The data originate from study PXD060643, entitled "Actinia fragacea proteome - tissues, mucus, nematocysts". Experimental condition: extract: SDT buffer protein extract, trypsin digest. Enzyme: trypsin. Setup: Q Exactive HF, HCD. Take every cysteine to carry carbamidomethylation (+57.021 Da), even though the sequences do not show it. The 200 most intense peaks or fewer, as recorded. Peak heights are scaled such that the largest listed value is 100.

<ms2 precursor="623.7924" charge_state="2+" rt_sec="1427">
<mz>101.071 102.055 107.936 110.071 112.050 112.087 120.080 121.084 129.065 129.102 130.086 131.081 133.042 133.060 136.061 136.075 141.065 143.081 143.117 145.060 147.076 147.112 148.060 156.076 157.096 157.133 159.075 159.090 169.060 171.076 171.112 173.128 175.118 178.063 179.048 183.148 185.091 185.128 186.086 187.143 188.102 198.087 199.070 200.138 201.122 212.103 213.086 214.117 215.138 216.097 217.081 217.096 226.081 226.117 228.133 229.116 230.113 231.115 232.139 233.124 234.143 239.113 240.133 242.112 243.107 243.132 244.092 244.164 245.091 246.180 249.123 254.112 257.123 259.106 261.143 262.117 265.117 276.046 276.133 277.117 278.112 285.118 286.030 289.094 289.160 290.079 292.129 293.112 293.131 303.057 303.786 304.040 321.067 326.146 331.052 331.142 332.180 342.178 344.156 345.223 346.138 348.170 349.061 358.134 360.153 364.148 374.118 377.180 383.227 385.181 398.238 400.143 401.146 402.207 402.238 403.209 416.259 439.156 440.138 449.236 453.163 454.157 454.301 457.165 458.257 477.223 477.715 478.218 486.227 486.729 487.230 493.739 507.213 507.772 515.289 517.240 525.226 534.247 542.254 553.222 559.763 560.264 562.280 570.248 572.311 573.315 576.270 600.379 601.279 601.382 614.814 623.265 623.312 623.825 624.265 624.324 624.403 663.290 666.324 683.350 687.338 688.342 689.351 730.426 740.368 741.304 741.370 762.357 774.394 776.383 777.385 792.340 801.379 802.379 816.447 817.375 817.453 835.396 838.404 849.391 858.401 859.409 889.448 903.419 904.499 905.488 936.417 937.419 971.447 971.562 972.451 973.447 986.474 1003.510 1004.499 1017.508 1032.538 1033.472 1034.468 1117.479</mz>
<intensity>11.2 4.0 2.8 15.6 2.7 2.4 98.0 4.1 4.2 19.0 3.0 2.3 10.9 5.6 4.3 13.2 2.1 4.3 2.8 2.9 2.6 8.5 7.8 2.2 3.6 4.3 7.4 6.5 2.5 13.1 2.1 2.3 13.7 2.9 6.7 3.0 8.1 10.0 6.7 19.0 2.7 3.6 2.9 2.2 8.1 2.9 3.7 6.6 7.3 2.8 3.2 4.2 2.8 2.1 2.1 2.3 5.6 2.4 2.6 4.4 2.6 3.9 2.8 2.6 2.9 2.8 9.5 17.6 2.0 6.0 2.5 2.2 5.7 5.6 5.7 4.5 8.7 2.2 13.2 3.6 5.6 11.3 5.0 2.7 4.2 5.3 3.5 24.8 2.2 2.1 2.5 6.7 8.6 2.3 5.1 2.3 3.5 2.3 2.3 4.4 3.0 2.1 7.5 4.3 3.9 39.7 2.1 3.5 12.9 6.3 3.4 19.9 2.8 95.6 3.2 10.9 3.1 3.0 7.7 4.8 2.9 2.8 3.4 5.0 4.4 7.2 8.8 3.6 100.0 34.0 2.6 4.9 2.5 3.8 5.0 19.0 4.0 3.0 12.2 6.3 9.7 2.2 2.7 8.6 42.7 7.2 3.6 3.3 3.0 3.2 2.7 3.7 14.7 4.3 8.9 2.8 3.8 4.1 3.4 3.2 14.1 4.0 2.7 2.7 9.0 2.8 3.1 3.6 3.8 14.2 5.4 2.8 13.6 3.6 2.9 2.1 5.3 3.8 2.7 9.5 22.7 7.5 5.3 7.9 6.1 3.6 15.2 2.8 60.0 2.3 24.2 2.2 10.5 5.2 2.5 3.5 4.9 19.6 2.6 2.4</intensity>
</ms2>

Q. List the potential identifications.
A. AGFP[Oxidation]GNDGIP[Oxidation]GGR (prob. 0.90)

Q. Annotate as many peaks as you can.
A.
- 486.227: y10++
- 120.080: F immonium
- 402.207: y4
- 971.447: y10
- 572.311: y6
- 486.729: y10++ 13C
- 972.451: y10 13C
- 858.401: y9
- 400.143: P[Oxidation]GND internal
- 687.338: y7
- 175.118: y1
- 801.379: y8
- 276.133: b3
- 171.076: P[Oxidation]G internal
- 285.118: P[Oxidation]GN internal
- 101.071: a2
- 403.209: y4 13C
- 559.763: y11++
- 477.715: y10-NH3++
- 570.248: P[Oxidation]GNDGI internal
- 859.409: y9 13C
- 477.223: y10-H2O++
- 573.315: y6 13C
- 385.181: y4-NH3
- 457.165: P[Oxidation]GNDG internal
- 515.289: y5
- 143.081: P[Oxidation]G-CO internal
- 289.160: y3
- 129.065: b2
- 121.084: F immonium 13C
- 688.342: y7 13C
- 802.379: y8 13C
- 478.218: y10-NH3++ 13C
- 401.146: P[Oxidation]GND internal 13C
- 143.117: GI-CO internal
- 689.351: y7 13C2
- 487.230: y10++ 13C2
- 232.139: y2
- 112.087: R-NH3 immonium
- 973.447: y10 13C2
- 560.264: y11++ 13C
- 171.112: GI internal

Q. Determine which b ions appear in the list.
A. b2 and b3.